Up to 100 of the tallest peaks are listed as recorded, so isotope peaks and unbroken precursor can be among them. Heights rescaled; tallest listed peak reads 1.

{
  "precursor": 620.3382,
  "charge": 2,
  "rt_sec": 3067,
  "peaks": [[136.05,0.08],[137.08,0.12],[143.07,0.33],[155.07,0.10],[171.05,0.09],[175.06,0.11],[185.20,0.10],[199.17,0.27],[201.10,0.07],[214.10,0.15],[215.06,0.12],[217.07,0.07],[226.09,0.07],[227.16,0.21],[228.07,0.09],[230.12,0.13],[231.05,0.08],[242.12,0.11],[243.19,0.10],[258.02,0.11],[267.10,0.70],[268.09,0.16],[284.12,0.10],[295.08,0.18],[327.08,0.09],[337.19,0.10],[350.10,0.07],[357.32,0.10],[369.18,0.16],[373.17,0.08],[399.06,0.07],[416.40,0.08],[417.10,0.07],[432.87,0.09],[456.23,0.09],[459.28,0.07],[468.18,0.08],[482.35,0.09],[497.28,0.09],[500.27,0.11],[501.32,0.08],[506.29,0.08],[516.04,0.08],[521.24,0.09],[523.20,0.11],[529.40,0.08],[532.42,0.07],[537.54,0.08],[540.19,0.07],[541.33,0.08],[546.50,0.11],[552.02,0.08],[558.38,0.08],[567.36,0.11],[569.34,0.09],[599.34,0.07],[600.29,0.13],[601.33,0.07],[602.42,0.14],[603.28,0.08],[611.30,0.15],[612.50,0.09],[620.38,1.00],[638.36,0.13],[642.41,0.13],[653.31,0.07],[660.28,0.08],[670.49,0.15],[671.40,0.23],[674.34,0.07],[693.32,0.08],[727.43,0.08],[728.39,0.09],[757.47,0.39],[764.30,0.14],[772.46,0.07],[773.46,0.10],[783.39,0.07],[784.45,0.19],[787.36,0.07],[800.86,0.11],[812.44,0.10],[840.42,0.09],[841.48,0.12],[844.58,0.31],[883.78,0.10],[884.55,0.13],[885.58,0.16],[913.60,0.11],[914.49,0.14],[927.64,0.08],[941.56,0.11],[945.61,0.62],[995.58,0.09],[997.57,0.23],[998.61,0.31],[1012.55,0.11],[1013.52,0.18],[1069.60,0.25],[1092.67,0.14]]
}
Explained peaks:
ion	m/z
y1	155.07
a2	267.10
y3	369.18
y4	482.35
y5	569.34
parent-H2O^2+	611.30
b6-H2O	653.31
y6	670.49
b6	671.40
y7	757.47
y8	844.58
y9	945.61
y10	1092.67
Best candidate: FFTSSTSLTLK(+8)
Probability correct: 99%
Elemental formula: C51[13C]6H90N10[15N]2O18
Precursor mass error: -1.6 ppm
Bonds covered: 9 of 10
Protein: Nuclear pore complex protein Nup88 (NUP88, Q99567)
Protein positions: 164-174
Organism: Homo sapiens
Observed mass: 1238.662 Da
Residues the ladder does not order: T9-L10

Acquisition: Sample from Homo sapiens. Digest: trypsin. MS instrument: Orbitrap Ascend | fragmentation: HCD. The fragment scans are low resolution (about ±0.5 m/z).